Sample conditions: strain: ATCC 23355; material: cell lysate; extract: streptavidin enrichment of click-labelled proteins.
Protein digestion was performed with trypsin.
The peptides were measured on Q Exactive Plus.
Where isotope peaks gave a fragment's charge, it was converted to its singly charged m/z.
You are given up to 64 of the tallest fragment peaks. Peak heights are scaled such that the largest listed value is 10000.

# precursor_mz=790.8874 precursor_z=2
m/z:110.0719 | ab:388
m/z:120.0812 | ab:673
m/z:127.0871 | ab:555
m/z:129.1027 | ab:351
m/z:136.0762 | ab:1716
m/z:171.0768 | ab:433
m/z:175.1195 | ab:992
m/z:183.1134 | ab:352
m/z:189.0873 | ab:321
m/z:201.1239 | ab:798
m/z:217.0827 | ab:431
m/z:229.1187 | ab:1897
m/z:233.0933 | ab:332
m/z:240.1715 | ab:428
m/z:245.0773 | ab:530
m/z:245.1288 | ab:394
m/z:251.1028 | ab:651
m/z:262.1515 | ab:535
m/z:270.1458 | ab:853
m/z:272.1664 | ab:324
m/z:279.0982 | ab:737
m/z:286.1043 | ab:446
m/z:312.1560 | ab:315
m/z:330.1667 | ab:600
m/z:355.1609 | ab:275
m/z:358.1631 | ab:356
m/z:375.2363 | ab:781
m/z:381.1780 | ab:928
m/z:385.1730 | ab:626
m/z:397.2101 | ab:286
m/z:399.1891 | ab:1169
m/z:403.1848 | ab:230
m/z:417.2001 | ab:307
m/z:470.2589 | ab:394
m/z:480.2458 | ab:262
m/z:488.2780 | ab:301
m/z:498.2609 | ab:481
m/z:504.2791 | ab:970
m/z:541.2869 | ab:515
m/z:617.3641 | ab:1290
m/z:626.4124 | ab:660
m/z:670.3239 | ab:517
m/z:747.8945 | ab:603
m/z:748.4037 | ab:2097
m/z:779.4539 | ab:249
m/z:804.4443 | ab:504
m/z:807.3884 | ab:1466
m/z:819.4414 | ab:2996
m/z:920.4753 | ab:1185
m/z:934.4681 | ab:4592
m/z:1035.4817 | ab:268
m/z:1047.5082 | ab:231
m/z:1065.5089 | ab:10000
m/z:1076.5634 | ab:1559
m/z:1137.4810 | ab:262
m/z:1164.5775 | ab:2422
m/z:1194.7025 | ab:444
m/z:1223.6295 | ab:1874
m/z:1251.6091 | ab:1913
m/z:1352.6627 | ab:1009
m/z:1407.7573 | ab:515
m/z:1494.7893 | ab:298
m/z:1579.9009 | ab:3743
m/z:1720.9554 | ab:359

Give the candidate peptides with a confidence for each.
LDTSVMDAMLELSR, probability 0.99

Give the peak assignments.
y1 at 175.1195 | y2 at 262.1515 | y3 at 375.2363 | y4 at 504.2791 | y5 at 617.3641 | y6 at 748.4037 | y7 at 819.4414 | y8 at 934.4681 | y9 at 1065.5089 | y10 at 1164.5775 | y11 at 1251.6091 | y12 at 1352.6627 | b2 at 229.1187 | b3 at 330.1667 | b4 at 417.2001 | y9-H2O at 1047.5082 | b3-H2O at 312.1560 | b4-H2O at 399.1891 | b5-H2O at 498.2609 | a2 at 201.1239 | TS-H2O internal at 171.0768 | TS internal at 189.0873 | DT internal at 217.0827 | DTSV internal at 403.1848